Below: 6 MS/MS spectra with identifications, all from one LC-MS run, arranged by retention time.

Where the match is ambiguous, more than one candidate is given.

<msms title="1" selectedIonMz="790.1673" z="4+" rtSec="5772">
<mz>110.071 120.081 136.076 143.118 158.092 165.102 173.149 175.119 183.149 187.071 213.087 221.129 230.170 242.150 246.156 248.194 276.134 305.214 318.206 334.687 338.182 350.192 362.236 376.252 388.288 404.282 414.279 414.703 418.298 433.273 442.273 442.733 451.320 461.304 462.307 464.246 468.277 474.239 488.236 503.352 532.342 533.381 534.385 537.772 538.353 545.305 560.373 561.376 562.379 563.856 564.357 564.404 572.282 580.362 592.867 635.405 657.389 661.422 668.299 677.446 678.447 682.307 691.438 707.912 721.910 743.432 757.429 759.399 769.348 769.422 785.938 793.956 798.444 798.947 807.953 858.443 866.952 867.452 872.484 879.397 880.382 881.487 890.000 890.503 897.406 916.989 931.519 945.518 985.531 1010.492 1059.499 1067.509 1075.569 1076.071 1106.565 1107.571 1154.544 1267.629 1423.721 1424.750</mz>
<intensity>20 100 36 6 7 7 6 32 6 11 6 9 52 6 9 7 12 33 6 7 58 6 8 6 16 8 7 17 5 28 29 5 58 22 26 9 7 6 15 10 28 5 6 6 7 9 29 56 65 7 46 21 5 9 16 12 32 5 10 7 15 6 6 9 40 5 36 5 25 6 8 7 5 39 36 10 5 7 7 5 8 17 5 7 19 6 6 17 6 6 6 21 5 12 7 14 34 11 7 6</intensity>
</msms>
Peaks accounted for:
| m/z | ion |
|---|---|
| 175.119 | y(1) |
| 338.182 | y(2) |
| 668.299 | y(5) |
| 769.348 | y(6) |
| 897.406 | y(7) |
| 1010.492 | y(8) |
| 1067.509 | y(9) |
| 1154.544 | y(10) |
| 1267.629 | y(11) |
| 433.273 | b(1) |
| 532.342 | b(2) |
| 564.357 | b(4)^2 |
| 592.867 | b(5)^2 |
| 657.389 | b(6)^2 |
| 721.910 | b(7)^2 |
| 757.429 | b(8)^2 |
| 807.953 | b(9)^2 |
| 881.487 | b(10)^2 |
| 945.518 | b(11)^2 |
| 158.092 | y(1)-NH3 |
| 879.397 | y(7)-H2O |
| 880.382 | y(7)-NH3 |
| 798.947 | b(9)-H2O^2 |
| 872.484 | b(10)-H2O^2 |
| 187.071 | internal-GE |
| 242.150 | internal-QI |
| 276.134 | internal-FQ |
| 120.081 | imm(F) |
| 136.076 | imm(Y) |
| 305.214 | whole tag |
Top candidate: (tmtpro)-QVYK(tmtpro)GEEATFQISGLQTNTDYR at M+1 - 0.99
Bonds covered: 18 of 21 | Source protein: Fibronectin type III domain-containing protein 3B (FNDC3B, Q53EP0)

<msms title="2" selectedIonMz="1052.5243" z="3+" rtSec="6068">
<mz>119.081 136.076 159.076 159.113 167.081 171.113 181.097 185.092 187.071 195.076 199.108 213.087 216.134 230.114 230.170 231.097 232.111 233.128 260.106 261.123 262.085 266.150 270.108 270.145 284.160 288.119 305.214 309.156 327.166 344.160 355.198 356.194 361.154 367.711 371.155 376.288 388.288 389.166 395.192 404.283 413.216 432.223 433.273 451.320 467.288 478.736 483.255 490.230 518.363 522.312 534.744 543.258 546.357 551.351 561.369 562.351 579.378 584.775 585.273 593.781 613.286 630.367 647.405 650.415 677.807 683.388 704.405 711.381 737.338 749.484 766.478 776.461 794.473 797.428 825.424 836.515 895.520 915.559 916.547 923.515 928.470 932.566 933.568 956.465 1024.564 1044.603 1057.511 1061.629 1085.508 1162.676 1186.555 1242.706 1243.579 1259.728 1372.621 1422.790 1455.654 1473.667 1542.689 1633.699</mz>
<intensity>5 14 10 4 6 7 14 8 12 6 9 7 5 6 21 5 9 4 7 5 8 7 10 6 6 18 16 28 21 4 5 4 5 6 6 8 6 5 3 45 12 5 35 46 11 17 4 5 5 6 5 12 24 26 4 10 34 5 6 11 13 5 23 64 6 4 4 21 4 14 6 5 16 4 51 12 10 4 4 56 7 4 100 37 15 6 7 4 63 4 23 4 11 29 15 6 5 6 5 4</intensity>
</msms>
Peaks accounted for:
| m/z | ion |
|---|---|
| 451.320 | y(1) |
| 579.378 | y(2) |
| 650.415 | y(3) |
| 749.484 | y(4) |
| 836.515 | y(5) |
| 933.568 | y(6) |
| 467.288 | y(6)^2 |
| 1061.629 | y(7) |
| 1162.676 | y(8) |
| 1259.728 | y(9) |
| 630.367 | y(9)^2 |
| 1422.790 | y(10) |
| 404.283 | b(1) |
| 551.351 | b(2) |
| 711.381 | b(3) |
| 825.424 | b(4) |
| 956.465 | b(5) |
| 1085.508 | b(6) |
| 1186.555 | b(7) |
| 1243.579 | b(8) |
| 1372.621 | b(9) |
| 1473.667 | b(10) |
| 1633.699 | b(11) |
| 561.369 | y(2)-H2O |
| 562.351 | y(2)-NH3 |
| 915.559 | y(6)-H2O |
| 916.547 | y(6)-NH3 |
| 1044.603 | y(7)-NH3 |
| 522.312 | y(7)-H2O^2 |
| 1242.706 | y(9)-NH3 |
| 1455.654 | b(10)-H2O |
| 376.288 | a(1) |
| 683.388 | a(3) |
| 797.428 | a(4) |
| 928.470 | a(5) |
| 1057.511 | a(6) |
| 159.076 | internal-TG |
| 167.081 | internal-PS-H2O |
| 171.113 | internal-VA |
| 181.097 | internal-PT-H2O |
| 185.092 | internal-PS |
| 187.071 | internal-GE |
| 199.108 | internal-PT |
| 213.087 | internal-ET-H2O |
| 230.114 | internal-TQ |
| 231.097 | internal-ET |
| 232.111 | internal-C(cam)V-CO |
| 233.128 | internal-YP-CO |
| 260.106 | internal-C(cam)V |
| 261.123 | internal-YP |
| 262.085 | internal-TC(cam) |
| 266.150 | internal-PSV-H2O |
| 270.108 | internal-ETG-H2O |
| 284.160 | internal-PSV |
| 288.119 | internal-ETG |
| 309.156 | internal-PTQ-H2O |
| 327.166 | internal-PTQ |
| 355.198 | internal-PSVA |
| 361.154 | internal-TC(cam)V |
| 389.166 | internal-TGET |
| 483.255 | internal-PSVAQ |
| 490.230 | internal-YPTQ |
| 136.076 | imm(Y) |
| 305.214 | whole tag |
Top candidate: (tmtpro)-VFC(cam)NMETGETC(cam)VYPTQPSVAQK(tmtpro) at M+1 - 0.99
Bonds covered: 21 of 21 | Source protein: Collagen alpha-1(I) chain (COL1A1, P02452)

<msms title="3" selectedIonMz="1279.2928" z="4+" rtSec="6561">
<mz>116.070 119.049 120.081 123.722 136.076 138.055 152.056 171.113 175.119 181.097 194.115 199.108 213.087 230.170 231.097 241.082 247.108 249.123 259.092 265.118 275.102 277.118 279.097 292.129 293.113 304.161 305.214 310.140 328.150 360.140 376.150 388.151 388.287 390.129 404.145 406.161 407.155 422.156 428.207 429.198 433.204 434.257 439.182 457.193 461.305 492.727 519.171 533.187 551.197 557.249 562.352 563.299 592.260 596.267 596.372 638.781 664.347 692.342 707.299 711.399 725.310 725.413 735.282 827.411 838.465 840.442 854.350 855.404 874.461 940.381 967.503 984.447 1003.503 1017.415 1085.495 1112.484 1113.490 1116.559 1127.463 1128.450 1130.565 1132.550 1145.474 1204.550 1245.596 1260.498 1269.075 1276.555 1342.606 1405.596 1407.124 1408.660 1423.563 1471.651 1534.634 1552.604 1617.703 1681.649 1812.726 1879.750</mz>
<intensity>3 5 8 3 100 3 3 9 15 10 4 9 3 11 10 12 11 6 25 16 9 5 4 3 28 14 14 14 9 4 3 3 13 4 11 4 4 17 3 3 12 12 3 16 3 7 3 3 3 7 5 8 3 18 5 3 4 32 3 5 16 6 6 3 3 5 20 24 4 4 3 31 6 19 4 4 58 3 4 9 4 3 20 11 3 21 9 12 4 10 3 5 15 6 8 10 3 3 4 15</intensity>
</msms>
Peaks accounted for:
| m/z | ion |
|---|---|
| 175.119 | y(1) |
| 304.161 | y(2) |
| 433.204 | y(3) |
| 596.267 | y(4) |
| 725.310 | y(5) |
| 854.350 | y(6) |
| 1017.415 | y(7) |
| 1145.474 | y(8) |
| 1260.498 | y(9) |
| 1423.563 | y(10) |
| 1552.604 | y(11) |
| 1681.649 | y(12) |
| 1879.750 | y(14) |
| 940.381 | y(14)^2 |
| 434.257 | b(1) |
| 563.299 | b(2) |
| 692.342 | b(3) |
| 855.404 | b(4) |
| 984.447 | b(5) |
| 1113.490 | b(6) |
| 1276.555 | b(7) |
| 1405.596 | b(8) |
| 1534.634 | b(9) |
| 1812.726 | b(11) |
| 1204.550 | b(13)^2 |
| 1269.075 | b(14)^2 |
| 1342.606 | b(15)^2 |
| 1407.124 | b(16)^2 |
| 1471.651 | b(17)^2 |
| 1617.703 | b(19)^2 |
| 707.299 | y(5)-H2O |
| 1127.463 | y(8)-H2O |
| 1128.450 | y(8)-NH3 |
| 664.347 | a(3) |
| 827.411 | a(4) |
| 1085.495 | a(6) |
| 171.113 | internal-PT-CO |
| 181.097 | internal-PT-H2O |
| 199.108 | internal-PT |
| 213.087 | internal-TE-H2O |
| 231.097 | internal-TE |
| 241.082 | internal-EE-H2O |
| 249.123 | internal-EF-CO |
| 259.092 | internal-EE |
| 265.118 | internal-EY-CO |
| 275.102 | internal-EY-H2O |
| 277.118 | internal-EF |
| 279.097 | internal-YD |
| 292.129 | internal-QY |
| 293.113 | internal-EY |
| 310.140 | internal-EPT-H2O |
| 328.150 | internal-EPT |
| 360.140 | internal-TEE |
| 388.151 | internal-EFE-H2O |
| 404.145 | internal-EEY-H2O |
| 406.161 | internal-EFE |
| 407.155 | internal-YDQ |
| 422.156 | internal-EEY |
| 457.193 | internal-EPTE |
| 551.197 | internal-EEYE |
| 562.352 | internal-K(tmtpro)E |
| 596.372 | internal-YK(tmtpro) |
| 711.399 | internal-DYK(tmtpro) |
| 725.413 | internal-YK(tmtpro)E |
| 735.282 | internal-PTEEYD |
| 838.465 | internal-K(tmtpro)EFE |
| 840.442 | internal-DYK(tmtpro)E |
| 874.461 | internal-YDYK(tmtpro) |
| 120.081 | imm(F) |
| 136.076 | imm(Y) |
| 305.214 | whole tag |
Top candidate: (tmtpro)-EEEYEEYEEYDYK(tmtpro)EFEEYEPTEEYDQYEEYEER at M+1 - 0.99
Bonds covered: 28 of 32 | Source protein: Titin (TTN, Q8WZ42)

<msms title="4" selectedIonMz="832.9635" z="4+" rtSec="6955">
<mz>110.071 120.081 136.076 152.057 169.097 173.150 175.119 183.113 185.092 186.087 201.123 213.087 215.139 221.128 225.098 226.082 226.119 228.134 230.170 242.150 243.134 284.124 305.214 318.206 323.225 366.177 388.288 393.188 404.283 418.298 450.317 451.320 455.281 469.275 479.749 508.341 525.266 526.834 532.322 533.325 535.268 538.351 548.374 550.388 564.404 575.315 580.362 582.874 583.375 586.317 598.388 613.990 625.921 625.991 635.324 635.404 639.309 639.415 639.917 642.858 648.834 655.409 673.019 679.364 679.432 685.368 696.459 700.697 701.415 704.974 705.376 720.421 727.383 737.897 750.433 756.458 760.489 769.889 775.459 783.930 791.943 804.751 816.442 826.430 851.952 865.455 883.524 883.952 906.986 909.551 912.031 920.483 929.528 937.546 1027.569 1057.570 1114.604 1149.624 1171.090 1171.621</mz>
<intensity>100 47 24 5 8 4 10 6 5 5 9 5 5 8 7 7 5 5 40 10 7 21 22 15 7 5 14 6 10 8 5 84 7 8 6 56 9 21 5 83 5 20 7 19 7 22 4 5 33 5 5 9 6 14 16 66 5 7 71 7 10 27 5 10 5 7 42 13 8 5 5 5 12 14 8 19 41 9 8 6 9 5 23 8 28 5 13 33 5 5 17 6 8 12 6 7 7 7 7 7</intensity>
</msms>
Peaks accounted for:
| m/z | ion |
|---|---|
| 451.320 | y(1) |
| 538.351 | y(2) |
| 635.404 | y(3) |
| 318.206 | y(3)^2 |
| 750.433 | y(4) |
| 865.455 | y(5) |
| 404.283 | b(1) |
| 526.834 | b(4)^2 |
| 583.375 | b(5)^2 |
| 639.917 | b(6)^2 |
| 696.459 | b(7)^2 |
| 760.489 | b(8)^2 |
| 883.524 | b(10)^2 |
| 912.031 | b(11)^2 |
| 186.087 | internal-GGA |
| 242.150 | internal-GAL |
| 305.214 | whole tag |
Top candidate: (tmtpro)-VK(tmtpro)SELLIQMDGVGGALENDDPSK(tmtpro) at M+1 - 0.99
Bonds covered: 13 of 22 | Source protein: Katanin p60 ATPase-containing subunit A-like 1 (KATNAL1, Q9BW62)

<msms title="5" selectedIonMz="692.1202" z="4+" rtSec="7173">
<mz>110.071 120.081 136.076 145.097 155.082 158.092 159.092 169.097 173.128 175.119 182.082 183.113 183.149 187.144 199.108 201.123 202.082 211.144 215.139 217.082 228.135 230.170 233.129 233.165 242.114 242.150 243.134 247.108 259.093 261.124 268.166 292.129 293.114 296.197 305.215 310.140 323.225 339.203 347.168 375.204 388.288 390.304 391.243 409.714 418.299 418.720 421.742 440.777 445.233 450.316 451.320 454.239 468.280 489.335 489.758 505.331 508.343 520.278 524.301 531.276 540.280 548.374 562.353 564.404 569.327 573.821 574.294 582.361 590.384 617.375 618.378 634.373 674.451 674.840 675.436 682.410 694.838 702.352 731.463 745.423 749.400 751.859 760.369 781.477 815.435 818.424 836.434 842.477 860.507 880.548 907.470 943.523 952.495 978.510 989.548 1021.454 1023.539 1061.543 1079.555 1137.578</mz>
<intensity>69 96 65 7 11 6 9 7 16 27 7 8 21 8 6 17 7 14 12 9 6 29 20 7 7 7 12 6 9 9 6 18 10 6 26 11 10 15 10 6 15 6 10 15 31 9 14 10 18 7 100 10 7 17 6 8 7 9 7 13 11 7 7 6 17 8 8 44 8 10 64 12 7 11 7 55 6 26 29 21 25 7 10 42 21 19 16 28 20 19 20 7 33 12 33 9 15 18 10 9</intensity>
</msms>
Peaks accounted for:
| m/z | ion |
|---|---|
| 451.320 | y(1) |
| 582.361 | y(2) |
| 745.423 | y(3) |
| 842.477 | y(4) |
| 421.742 | y(4)^2 |
| 943.523 | y(5) |
| 418.299 | b(1) |
| 505.331 | b(2) |
| 634.373 | b(3) |
| 749.400 | b(4) |
| 836.434 | b(5) |
| 907.470 | b(6) |
| 978.510 | b(7) |
| 1079.555 | b(8) |
| 818.424 | b(5)-H2O |
| 1061.543 | b(8)-H2O |
| 390.304 | a(1) |
| 136.076 | imm(Y) |
| 305.215 | whole tag |
Top candidate: (tmtpro)-LSEDSAATLLSINSDTPYMK(tmtpro) at M+1 - 0.99
Bonds covered: 13 of 19 | Source protein: GATOR2 complex protein MIOS (MIOS, Q9NXC5)

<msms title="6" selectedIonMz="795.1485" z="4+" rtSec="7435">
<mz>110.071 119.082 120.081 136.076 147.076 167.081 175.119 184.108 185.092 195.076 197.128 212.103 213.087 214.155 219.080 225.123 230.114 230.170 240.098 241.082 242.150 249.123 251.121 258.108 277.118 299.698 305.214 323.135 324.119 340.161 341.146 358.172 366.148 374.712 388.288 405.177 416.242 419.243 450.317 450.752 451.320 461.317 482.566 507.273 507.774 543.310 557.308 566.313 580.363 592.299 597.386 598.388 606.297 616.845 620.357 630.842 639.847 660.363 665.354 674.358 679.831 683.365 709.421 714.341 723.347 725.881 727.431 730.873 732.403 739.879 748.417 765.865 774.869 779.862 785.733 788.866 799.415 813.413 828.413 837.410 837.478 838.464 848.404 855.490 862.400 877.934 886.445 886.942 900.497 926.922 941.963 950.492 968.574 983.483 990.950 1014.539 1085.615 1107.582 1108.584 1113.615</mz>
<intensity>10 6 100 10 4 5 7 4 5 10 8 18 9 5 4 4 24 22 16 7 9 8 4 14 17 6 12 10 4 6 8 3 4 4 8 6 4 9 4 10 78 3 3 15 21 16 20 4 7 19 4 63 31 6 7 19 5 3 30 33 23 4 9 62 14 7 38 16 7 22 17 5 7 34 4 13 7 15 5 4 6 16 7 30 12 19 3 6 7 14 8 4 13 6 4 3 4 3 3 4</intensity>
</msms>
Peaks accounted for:
| m/z | ion |
|---|---|
| 451.320 | y(1) |
| 598.388 | y(2) |
| 299.698 | y(2)^2 |
| 727.431 | y(3) |
| 855.490 | y(4) |
| 968.574 | y(5) |
| 461.317 | b(1) |
| 416.242 | b(6)^2 |
| 606.297 | b(9)^2 |
| 679.831 | b(10)^2 |
| 723.347 | b(11)^2 |
| 788.866 | b(12)^2 |
| 862.400 | b(13)^2 |
| 926.922 | b(14)^2 |
| 990.950 | b(15)^2 |
| 709.421 | y(3)-H2O |
| 837.478 | y(4)-H2O |
| 838.464 | y(4)-NH3 |
| 419.243 | y(4)-H2O^2 |
| 900.497 | b(7)-H3PO4 |
| 450.752 | b(7)-H3PO4^2 |
| 1014.539 | b(8)-H3PO4 |
| 507.774 | b(8)-H3PO4^2 |
| 1113.615 | b(9)-H3PO4 |
| 557.308 | b(9)-H3PO4^2 |
| 630.842 | b(10)-H3PO4^2 |
| 674.358 | b(11)-H3PO4^2 |
| 714.341 | b(11)-H2O^2 |
| 739.879 | b(12)-H3PO4^2 |
| 779.862 | b(12)-H2O^2 |
| 813.413 | b(13)-H3PO4^2 |
| 877.934 | b(14)-H3PO4^2 |
| 941.963 | b(15)-H3PO4^2 |
| 212.103 | internal-QT-H2O |
| 214.155 | internal-QI-CO |
| 219.080 | internal-SM |
| 230.114 | internal-QT |
| 240.098 | internal-EQ-H2O |
| 242.150 | internal-QI |
| 249.123 | internal-FE-CO |
| 258.108 | internal-EQ |
| 277.118 | internal-FE |
| 340.161 | internal-QTQ-H2O |
| 358.172 | internal-QTQ |
| 366.148 | internal-FSM |
| 405.177 | internal-FEQ |
| 120.081 | imm(F) |
| 305.214 | whole tag |
Top candidate: (tmtpro)-RAGGANS(ph)NVFSMFEQTQIQEFK(tmtpro) - 0.98
Precursor mass error: +1.2 ppm | Bonds covered: 14 of 21 | Source protein: Myosin regulatory light chain 2, ventricular/cardiac muscle isoform (MYL2, P10916)

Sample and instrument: The biological material was derived from Homo sapiens. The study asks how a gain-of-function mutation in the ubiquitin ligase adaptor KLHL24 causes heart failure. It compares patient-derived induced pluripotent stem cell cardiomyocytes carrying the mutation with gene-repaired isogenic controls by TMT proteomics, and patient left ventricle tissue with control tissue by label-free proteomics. Digested with trypsin. Mass spectrometer Orbitrap Exploris 480, fragmentation HCD.